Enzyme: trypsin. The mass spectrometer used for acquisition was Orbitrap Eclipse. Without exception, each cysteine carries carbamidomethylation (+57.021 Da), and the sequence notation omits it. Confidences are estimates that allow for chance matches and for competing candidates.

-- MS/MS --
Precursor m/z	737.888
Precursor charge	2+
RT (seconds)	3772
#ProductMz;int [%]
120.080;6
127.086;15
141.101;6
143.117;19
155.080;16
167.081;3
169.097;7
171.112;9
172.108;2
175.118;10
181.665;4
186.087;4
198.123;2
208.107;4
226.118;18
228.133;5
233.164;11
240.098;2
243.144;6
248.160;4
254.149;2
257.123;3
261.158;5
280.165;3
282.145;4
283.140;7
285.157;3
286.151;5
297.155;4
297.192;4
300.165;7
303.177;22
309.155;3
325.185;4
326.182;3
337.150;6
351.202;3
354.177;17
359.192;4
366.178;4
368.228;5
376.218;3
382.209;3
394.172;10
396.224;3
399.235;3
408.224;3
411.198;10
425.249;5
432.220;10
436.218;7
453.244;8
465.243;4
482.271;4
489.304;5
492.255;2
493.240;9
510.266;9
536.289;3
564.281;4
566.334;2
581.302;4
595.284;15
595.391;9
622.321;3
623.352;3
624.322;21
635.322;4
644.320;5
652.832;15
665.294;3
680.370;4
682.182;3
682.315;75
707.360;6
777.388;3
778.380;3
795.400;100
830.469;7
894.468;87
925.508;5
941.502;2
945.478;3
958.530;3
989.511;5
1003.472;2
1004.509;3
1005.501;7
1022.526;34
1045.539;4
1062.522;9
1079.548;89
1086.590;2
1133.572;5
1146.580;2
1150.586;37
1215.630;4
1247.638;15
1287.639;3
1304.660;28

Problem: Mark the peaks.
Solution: {"y1 +R": 175.12, "y2 +Q": 303.18, "y3 +E": 432.22, "y4 +Y": 595.28, "y5 +S": 682.32, "y6 +I": 795.40, "y7 +V": 894.47, "y8 +Q": 1022.53, "y9 +G": 1079.55, "y10 +A": 1150.59, "y11 +P": 1247.64, "y11 2+": 624.32, "y12 +G": 1304.66, "y12 2+": 652.83, "b2 +AV": 171.11, "b3 +G": 228.13, "b4 +P": 325.19, "b5 +A": 396.22, "b6 +G": 453.24, "b7 +Q": 581.30, "b8 +V": 680.37, "y2-NH3": 286.15, "y5-NH3": 665.29, "y6-H2O": 777.39, "y6-NH3": 778.38, "y8-H2O": 1004.51, "y8-NH3": 1005.50, "y9-NH3": 1062.52, "y12-NH3": 1287.64, "y12-NH3 2+": 644.32, "b7-NH3": 564.28, "a2": 143.12, "a4": 297.19, "a5": 368.23, "a6": 425.25, "GP-CO internal": 127.09, "PA-CO internal": 141.10, "GP internal": 155.08, "PA internal": 169.10, "GQ internal": 186.09, "GPA internal": 226.12, "VGP internal": 254.15, "AGQ internal": 257.12, "GPAG internal": 283.14, "GQV internal": 285.16, "PAGQ internal": 354.18}

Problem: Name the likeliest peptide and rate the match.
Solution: AVGPAGQVISYEQR
Match confidence: 99%
Probable second peptide in the scan: FLEQQNQVLQTK, charge 2, m/z 738.40; its peaks: y2 248.16, b2 261.16, y3 376.22, y4 489.30, y7 830.47, y8 958.53, y9 1086.59, y10 1215.63